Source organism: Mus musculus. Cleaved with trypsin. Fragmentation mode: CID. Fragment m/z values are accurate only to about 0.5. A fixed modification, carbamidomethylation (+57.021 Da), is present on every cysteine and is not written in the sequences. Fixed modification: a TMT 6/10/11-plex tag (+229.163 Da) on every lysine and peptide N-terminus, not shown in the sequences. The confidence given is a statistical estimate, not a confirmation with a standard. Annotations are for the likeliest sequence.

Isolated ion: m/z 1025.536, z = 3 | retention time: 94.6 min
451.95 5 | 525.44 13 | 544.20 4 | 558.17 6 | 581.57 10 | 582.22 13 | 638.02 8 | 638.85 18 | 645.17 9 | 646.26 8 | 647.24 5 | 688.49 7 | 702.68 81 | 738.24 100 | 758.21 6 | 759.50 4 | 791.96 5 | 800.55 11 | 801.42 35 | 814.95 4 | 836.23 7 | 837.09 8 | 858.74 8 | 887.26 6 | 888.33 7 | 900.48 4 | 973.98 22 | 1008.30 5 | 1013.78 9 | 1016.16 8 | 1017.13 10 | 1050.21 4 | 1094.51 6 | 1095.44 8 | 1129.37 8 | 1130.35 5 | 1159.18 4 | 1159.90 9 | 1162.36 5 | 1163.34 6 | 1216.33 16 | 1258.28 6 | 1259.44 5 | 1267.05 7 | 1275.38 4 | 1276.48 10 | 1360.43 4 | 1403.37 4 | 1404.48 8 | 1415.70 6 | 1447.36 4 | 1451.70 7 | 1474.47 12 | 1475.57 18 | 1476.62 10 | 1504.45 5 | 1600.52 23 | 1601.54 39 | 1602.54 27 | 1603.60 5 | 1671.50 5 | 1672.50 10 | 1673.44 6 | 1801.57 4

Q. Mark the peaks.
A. {"b7++": 525.44, "y5": 544.20, "b3": 558.17, "b8++": 582.22, "y6": 645.17, "b10++": 702.68, "b11++": 738.24, "y7": 758.21, "y15++": 800.55, "b13++": 814.95, "y16++": 836.23, "y8": 887.26, "b16++": 973.98, "y19++": 1013.78, "y9": 1016.16, "b18++": 1094.51, "y10": 1129.37, "y10 13C": 1130.35, "b19++": 1159.18, "b8": 1162.36, "b9": 1275.38, "b10": 1403.37, "b11": 1474.47, "y15": 1600.52, "y16": 1671.50}

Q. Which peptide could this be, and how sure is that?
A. RGDESQFLLQAPGSTELEELTAQVAR
Match probability: 99%

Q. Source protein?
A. Cilia- and flagella-associated protein 298 (Cfap298, Q8BL95), residues 8 to 33.

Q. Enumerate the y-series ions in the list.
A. y5, y6, y7, y8, y9, y10, y15, y16 and y19.

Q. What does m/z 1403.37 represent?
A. The ion b10 accounts for m/z 1403.37: the first 10 residues (RGDESQFLLQ), charge 1+.

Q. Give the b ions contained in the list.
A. b3, b7, b8, b9, b10, b11, b13, b16, b18 and b19.